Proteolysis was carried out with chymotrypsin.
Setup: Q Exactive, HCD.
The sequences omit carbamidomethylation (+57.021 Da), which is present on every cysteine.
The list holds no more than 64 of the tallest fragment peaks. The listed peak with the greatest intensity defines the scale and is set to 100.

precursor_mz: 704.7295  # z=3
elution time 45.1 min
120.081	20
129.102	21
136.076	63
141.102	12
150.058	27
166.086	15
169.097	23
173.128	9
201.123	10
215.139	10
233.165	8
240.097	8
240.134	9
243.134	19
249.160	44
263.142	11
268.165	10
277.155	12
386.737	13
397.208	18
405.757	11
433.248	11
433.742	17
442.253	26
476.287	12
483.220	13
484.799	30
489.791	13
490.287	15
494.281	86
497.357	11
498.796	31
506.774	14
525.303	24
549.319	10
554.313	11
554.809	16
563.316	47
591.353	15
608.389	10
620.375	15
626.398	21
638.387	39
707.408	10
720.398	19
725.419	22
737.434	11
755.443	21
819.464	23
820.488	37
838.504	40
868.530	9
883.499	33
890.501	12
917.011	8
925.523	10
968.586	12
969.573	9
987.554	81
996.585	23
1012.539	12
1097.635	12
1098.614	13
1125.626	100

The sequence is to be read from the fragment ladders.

Precursor m/z = 704.7295, charge = 3+, neutral mass = 2111.167 Da.

y ions, from the C-terminus, starting at water plus a proton (19.018):
y1 150.058: +131.040 = M
y2 263.142: +113.084 = L/I
y? 591.353: +328.211 = a stretch that the mass alone does not identify
y? 720.398: +129.045 = E
y? 819.464: +99.066 = V
y? 890.501: +71.037 = A
y? 987.554: +97.053 = P
MH+ - last y ion: 1124.62 = a stretch that the mass alone does not identify

b-ion ladder, read starting at the N-terminus, from a single proton (1.007):
b? 497.357: +496.350 = a stretch that the mass alone does not identify
b? 626.398: +129.041 = E
b? 755.443: +129.045 = E
b? 883.499: +128.056 = Q
b? 996.585: +113.086 = L/I
b? 1125.626: +129.041 = E

Reading, N- to C-terminus: (496.350 Da)EEQLEPAVE(328.211 Da)LM (unresolved stretches are given as masses). L = Leu or Ile.

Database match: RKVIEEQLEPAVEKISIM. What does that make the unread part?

496.350 Da is RKVI, whose residues add up to 496.349.
328.211 Da is KIS, whose residues add up to 328.211.
The whole peptide comes to 2111.166 Da, against 2111.167 measured.

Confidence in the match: very strong, 99%
Interpreted peaks: 1125.626 is b9, 494.281 is y9++, 987.554 is y9, 563.316 is b9++, 638.387 is internal PAVEKI, 883.499 is b7, 498.796 is b8++, 150.058 is y1, 442.253 is b7++, 525.303 is internal PAVEK, 996.585 is b8, 819.464 is y7, 169.097 is internal PA, 755.443 is b6, 626.398 is b5, 243.134 is internal IE, 720.398 is y6, 397.208 is internal EPAV, 433.742 is b7-NH3++, 554.809 is b9-NH3++, 490.287 is b8-NH3++, 591.353 is y5, 489.791 is b8-H2O++, 141.102 is internal PA-CO, 968.586 is a8, 1097.635 is a9, 890.501 is y8, 554.313 is b9-H2O++, 497.357 is b4, 433.248 is b7-H2O++, 263.142 is y2, 737.434 is b6-H2O, 608.389 is b5-H2O, 268.165 is internal PAV, 215.139 is internal IE-CO, 201.123 is internal IS, 925.523 is b16++, 173.128 is internal IS-CO, 917.011 is b16-NH3++